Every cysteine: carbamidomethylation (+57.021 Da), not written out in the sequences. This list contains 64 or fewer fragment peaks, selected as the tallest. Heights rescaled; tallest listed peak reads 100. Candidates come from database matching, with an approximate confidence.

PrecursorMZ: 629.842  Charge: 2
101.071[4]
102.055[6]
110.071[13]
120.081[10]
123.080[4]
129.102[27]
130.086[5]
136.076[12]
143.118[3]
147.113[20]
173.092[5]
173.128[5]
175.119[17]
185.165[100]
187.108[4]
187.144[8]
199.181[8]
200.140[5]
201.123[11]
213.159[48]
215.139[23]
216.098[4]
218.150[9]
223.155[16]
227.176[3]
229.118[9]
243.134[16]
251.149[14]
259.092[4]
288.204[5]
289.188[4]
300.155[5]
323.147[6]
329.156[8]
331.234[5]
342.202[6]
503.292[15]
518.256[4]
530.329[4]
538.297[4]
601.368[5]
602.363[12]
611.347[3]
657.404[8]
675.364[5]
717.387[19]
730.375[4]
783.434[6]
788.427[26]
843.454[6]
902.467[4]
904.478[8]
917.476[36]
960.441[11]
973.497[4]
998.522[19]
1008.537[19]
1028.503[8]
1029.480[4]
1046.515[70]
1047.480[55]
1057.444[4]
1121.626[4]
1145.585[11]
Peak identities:
- 147.11: y1
- 218.15: y2
- 289.19: y3
- 530.33: y5
- 601.37: y6
- 917.48: y9
- 1046.52: y10
- 1145.59: y11
- 213.16: b2
- 342.20: b3
- 129.10: y1-18
- 130.09: y1-17
- 200.14: y2-18
- 201.12: y2-17
- 185.17: a2
- 229.12: VE internal
- 101.07: imm(Q)
- 102.06: imm(E)
Best candidate: IVEGCVAQIAAK - 99%
Chemical formula: C54H95N15O17S; Explained intensity: 46%; Bond coverage: 8 of 11; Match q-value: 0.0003; Source protein: Cysteine synthase (LOC104224385, A0A1U7W2N9); Order not shown by the fragments: G4-V6, Q8-I9

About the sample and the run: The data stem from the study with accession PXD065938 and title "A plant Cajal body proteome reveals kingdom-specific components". In terms of species, the sample is from Nicotiana benthamiana. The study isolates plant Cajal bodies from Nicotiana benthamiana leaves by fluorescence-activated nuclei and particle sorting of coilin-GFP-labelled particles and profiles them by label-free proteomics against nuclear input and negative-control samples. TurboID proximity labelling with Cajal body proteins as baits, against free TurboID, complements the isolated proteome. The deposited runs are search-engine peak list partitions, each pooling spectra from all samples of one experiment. The sample: material: leaf nuclear fractions and isolated Cajal bodies; extract: fluorescence-activated sorted nuclei and particles, crosslink reversed; method: label-free, Orbitrap Exploris 480, top20 HCD; pooled peak list. Protease: trypsin. The peak lists were processed by MaxQuant, which moves fragments of known charge to their 1+ m/z.